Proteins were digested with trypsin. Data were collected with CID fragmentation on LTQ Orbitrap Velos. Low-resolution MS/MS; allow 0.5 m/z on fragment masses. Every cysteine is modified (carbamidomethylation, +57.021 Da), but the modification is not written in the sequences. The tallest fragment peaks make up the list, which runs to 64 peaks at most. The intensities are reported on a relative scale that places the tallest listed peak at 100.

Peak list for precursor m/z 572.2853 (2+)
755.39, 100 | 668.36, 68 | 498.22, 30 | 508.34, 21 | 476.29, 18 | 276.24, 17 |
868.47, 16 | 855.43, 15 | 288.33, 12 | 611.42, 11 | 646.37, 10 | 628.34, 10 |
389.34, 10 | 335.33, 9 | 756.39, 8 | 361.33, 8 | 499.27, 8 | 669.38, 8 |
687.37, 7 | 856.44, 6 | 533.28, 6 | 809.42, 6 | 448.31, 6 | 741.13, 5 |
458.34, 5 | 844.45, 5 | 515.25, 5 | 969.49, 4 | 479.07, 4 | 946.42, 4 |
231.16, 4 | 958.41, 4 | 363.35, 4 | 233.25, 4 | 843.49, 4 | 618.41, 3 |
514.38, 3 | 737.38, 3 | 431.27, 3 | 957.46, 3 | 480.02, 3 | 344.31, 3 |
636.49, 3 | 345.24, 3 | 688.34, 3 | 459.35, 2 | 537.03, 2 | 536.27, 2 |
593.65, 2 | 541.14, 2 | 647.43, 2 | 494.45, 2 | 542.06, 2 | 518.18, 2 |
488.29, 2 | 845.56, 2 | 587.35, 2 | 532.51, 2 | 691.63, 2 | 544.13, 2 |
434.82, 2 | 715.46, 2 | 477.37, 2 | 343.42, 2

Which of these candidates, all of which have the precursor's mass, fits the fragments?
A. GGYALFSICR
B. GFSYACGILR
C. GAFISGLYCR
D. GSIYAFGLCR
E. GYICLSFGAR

C fits best.

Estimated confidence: secure, 99%
Peak identities: 276.24 -> b3, 335.33 -> y2, 361.33 -> a4, 389.34 -> b4, 448.31 -> a5, 458.34 -> b5-H2O, 476.29 -> b5, 477.37 -> b5 isotope, 498.22 -> y3, 499.27 -> y3 isotope, 508.34 -> y8 2+, 515.25 -> b6-H2O, 533.28 -> b6, 611.42 -> y4, 618.41 -> a7, 628.34 -> b7-H2O, 646.37 -> b7, 647.43 -> b7 isotope, 668.36 -> y5, 669.38 -> y5 isotope, 737.38 -> y6-H2O, 755.39 -> y6, 756.39 -> y6 isotope, 809.42 -> b8, 868.47 -> y7, 969.49 -> b9